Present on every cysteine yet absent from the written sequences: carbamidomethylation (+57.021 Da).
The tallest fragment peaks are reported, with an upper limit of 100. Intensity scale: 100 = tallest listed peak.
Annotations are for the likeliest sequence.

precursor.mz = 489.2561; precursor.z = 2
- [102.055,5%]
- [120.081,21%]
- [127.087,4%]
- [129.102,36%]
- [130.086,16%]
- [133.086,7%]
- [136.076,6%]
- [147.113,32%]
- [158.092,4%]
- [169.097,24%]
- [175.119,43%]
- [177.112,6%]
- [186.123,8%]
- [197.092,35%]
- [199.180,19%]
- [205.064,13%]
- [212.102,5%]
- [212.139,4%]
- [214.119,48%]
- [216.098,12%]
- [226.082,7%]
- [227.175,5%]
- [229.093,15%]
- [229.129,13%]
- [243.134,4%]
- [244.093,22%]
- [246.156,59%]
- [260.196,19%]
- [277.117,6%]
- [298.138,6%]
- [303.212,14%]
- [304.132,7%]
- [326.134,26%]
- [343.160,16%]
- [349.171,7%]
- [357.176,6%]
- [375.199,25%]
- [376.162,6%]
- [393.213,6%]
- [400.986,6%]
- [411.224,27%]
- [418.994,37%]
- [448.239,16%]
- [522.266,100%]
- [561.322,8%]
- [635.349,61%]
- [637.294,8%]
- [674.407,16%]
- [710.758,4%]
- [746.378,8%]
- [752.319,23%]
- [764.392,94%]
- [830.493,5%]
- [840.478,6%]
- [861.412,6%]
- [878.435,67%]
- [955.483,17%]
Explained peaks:
175.119  y1
246.156  y2
375.199  y3
522.266  y4
635.349  y5
764.392  y6
878.435  y7
214.119  b2
343.160  b3
158.092  y1-NH3
229.129  y2-NH3
746.378  y6-H2O
861.412  y7-NH3
197.092  b2-NH3
326.134  b3-NH3
186.123  a2
216.098  int NE-CO
226.082  int NE-H2O
243.134  int EL
244.093  int NE
277.117  int FE
357.176  int NEL
102.055  imm. E
120.081  imm. F
What it could be: {"VNELFEAR": "99%"}
Calculated mass: 976.4978 Da
Precursor mass error: -0.2 ppm
Bonds covered: 7 of 7
Protein: DNA-directed RNA polymerase subunit beta' (rpoC, B9L7J7)
Location: 1267-1274
Neutral mass: 976.498 Da
Order not fixed by the main ion series: none

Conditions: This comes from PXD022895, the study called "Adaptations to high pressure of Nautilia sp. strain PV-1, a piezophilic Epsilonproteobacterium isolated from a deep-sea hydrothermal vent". Origin (species): Nautilia sp. PV-1. Experimental condition: strain: PV-1; material: cells; genome: NZ_CP026530. Digestion enzyme: trypsin. Spectra from Q Exactive HF.